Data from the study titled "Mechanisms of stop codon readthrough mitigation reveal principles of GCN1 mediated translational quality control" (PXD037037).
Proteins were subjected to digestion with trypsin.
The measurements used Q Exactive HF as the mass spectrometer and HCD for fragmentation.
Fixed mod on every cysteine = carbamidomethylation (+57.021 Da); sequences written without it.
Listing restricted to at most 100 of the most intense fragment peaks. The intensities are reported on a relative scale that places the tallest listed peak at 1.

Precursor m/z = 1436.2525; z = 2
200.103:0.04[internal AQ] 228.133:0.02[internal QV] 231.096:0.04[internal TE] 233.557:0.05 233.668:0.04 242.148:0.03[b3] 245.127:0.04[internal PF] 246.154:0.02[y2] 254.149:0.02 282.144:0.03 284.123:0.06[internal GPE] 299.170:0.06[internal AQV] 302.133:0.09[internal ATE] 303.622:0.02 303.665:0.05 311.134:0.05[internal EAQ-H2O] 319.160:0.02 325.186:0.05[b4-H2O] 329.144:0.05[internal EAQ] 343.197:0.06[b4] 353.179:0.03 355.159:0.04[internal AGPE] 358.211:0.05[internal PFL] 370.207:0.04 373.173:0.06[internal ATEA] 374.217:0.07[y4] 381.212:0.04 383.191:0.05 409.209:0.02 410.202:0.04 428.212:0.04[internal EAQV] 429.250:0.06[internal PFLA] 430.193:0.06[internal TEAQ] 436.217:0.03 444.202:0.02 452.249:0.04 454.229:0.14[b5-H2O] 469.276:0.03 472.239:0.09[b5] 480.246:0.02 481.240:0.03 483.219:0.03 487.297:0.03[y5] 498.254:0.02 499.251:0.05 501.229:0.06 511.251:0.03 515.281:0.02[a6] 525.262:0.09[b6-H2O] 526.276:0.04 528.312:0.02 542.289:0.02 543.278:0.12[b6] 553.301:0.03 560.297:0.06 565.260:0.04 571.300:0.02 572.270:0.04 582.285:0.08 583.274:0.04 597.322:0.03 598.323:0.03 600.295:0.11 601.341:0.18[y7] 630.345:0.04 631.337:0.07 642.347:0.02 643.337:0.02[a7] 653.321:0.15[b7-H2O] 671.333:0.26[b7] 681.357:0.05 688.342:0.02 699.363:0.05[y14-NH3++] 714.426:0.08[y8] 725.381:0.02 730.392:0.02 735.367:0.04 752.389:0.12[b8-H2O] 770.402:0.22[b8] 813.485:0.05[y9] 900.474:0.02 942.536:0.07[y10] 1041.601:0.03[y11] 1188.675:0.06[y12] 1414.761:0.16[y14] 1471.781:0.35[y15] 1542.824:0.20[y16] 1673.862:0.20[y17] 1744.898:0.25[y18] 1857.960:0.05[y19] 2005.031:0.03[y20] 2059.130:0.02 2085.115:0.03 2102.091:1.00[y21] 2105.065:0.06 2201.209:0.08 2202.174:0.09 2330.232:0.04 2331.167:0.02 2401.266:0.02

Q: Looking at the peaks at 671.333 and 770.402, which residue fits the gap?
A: The gap comes to 99.069. The residue that fits is valine (V), residue mass 99.068.

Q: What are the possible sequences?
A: AVATEAQVPFLAMAGPEFVEVIGGLGAAR
Est. probability: 99%

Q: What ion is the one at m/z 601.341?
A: m/z 601.341 is due to y7, that is, the last 7 residues (GGLGAAR), charge 1+.